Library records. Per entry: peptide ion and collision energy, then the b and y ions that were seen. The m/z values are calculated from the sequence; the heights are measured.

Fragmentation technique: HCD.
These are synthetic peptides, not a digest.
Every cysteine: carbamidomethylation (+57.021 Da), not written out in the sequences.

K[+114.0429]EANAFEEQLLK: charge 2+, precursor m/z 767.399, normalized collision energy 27
147.113: 18.0 y1
260.197: 22.0 y2
372.188: 43.0 b2
373.281: 12.0 y3
443.225: 33.0 b3
452.712: 1.0 b7++
501.340: 14.0 y4
517.233: 4.0 b8++
557.268: 14.0 b4
581.262: 8.0 b9++
628.305: 20.0 b5
630.382: 17.0 y5
637.804: 4.0 b10++
694.346: 1.0 b11++
759.425: 35.0 y6
775.373: 12.0 b6
904.416: 11.0 b7
906.493: 47.0 y7
977.530: 40.0 y8
1033.458: 8.0 b8
1091.573: 43.0 y9
1161.517: 11.0 b9
1162.610: 100.0 y10
1274.601: 14.0 b10
1291.653: 23.0 y11
1387.685: 8.0 b11

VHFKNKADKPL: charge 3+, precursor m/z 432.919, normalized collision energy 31
229.155: 100.0 y2
237.135: 89.6 b2
336.208: 6.0 y6++
357.250: 11.9 y3
377.722: 6.0 b6++
384.203: 14.9 b3
393.229: 6.0 y7++
413.240: 7.5 b7++
457.277: 13.4 y8++
472.277: 9.0 y4
530.811: 80.6 y9++
534.801: 23.9 b9++
543.314: 47.8 y5
599.341: 26.9 y10++
671.409: 10.5 y6
785.452: 7.5 y7

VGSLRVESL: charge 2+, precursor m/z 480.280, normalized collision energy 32
132.102: 36.0 y1
157.097: 30.0 b2
219.134: 32.0 y2
244.129: 4.0 b3
513.314: 8.0 b5
603.346: 10.0 y5
612.383: 3.0 b6
716.430: 9.0 y6
741.425: 22.0 b7
803.462: 38.0 y7
828.457: 12.0 b8
860.484: 100.0 y8

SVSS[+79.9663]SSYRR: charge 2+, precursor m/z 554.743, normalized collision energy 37
175.119: 86.0 y1
187.108: 100.0 b2
274.140: 23.0 b3
291.161: 26.0 y4++
461.693: 7.0 y7++
494.283: 5.0 y3
581.315: 11.0 y4
922.378: 7.0 y7

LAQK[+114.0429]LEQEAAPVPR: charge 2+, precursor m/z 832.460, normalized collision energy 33
175.119: 6.0 y1
185.128: 4.0 b2
272.172: 37.0 y2
313.187: 10.0 b3
468.293: 68.0 y4
539.330: 32.0 y5
555.325: 19.0 b4
610.367: 41.0 y6
668.409: 11.0 b5
676.370: 9.0 y11++
739.410: 31.0 y7
740.399: 7.0 y12++
867.468: 44.0 y8
996.511: 94.0 y9
1109.595: 100.0 y10
1125.590: 5.0 b9
1196.627: 4.0 b10
1351.733: 33.0 y11

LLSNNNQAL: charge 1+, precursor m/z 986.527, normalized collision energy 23
331.198: 4.0 y3
428.250: 1.0 b4
445.241: 8.0 y4
542.293: 17.0 b5
559.283: 14.0 y5
656.336: 38.0 b6
673.326: 25.0 y6
760.358: 75.0 y7
784.395: 80.0 b7
855.432: 100.0 b8
873.442: 7.0 y8

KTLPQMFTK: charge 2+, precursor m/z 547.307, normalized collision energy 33
147.113: 18.0 y1
230.150: 12.0 b2
248.160: 13.0 y2
343.234: 7.0 b3
376.194: 7.0 y6++
395.229: 10.0 y3
432.736: 1.0 y7++
474.255: 2.0 b8++
526.269: 14.0 y4
568.345: 4.0 b5
654.328: 6.0 y5
699.386: 4.0 b6
751.381: 100.0 y6
846.454: 6.0 b7
864.465: 32.0 y7
947.502: 8.0 b8
965.512: 30.0 y8

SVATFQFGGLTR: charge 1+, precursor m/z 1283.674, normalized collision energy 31
175.119: 100.0 y1
258.145: 13.0 b3
276.167: 23.0 y2
359.193: 32.0 b4
446.272: 12.0 y4
503.294: 17.0 y5
634.320: 21.0 b6
650.362: 22.0 y6
778.421: 17.0 y7
781.388: 22.0 b7
925.489: 18.0 y8

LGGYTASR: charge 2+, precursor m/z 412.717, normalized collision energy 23
171.113: 34.0 b2
175.119: 3.0 y1
228.134: 12.0 b3
262.151: 4.0 y2
299.153: 1.0 y5++
327.664: 2.0 y6++
333.188: 12.0 y3
356.175: 2.0 y7++
391.198: 7.0 b4
434.236: 47.0 y4
492.245: 2.0 b5
597.299: 12.0 y5
654.321: 63.0 y6
711.342: 100.0 y7

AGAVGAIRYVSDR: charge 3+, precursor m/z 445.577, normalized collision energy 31
129.066: 12.0 b2
175.119: 16.0 y1
200.103: 14.0 b3
299.171: 2.0 b4
377.178: 2.0 y3
454.751: 3.0 y7++
490.270: 6.0 y8++
518.780: 100.0 y9++
568.315: 44.0 y10++
603.833: 27.0 y11++
632.344: 48.0 y12++
639.310: 4.0 y5